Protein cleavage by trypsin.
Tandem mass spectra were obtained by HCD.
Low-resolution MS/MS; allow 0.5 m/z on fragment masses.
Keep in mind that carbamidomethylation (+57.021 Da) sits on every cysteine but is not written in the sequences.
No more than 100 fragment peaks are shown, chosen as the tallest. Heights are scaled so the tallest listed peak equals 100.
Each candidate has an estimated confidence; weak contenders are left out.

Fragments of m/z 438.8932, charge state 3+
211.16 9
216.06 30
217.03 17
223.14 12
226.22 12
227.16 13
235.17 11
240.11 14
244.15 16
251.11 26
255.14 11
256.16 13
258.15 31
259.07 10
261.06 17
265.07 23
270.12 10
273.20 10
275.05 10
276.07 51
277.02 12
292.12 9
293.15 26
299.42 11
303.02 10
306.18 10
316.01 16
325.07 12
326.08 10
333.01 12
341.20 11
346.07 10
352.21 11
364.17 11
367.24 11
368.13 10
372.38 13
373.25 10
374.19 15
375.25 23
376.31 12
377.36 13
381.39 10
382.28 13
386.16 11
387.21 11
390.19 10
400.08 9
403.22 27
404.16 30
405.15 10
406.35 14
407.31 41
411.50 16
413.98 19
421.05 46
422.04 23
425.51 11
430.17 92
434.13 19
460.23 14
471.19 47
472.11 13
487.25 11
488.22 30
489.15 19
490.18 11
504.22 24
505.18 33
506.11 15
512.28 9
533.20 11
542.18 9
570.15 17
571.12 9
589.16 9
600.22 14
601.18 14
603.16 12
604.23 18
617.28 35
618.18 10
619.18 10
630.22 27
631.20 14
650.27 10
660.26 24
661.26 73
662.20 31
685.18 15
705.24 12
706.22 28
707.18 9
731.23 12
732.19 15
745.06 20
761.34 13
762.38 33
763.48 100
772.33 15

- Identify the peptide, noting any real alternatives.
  {"RAADGVDPVTGEK": "secure, 98%"}

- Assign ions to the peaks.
  y(2)+ = 276.07, y(3)+ = 333.01, y(4)+ = 434.13, b(5)+ = 471.19, b(5)+ isotope = 472.11, y(5)+ = 533.20, b(6)+ = 570.15, y(6)+ = 630.22, y(6)+ isotope = 631.20, b(7)+ = 685.18

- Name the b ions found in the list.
  b5, b6 and b7.

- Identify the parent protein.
  Toxin YqcG (yqcG, P45942), residues 276 to 288.

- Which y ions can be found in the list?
  y2, y3, y4, y5 and y6.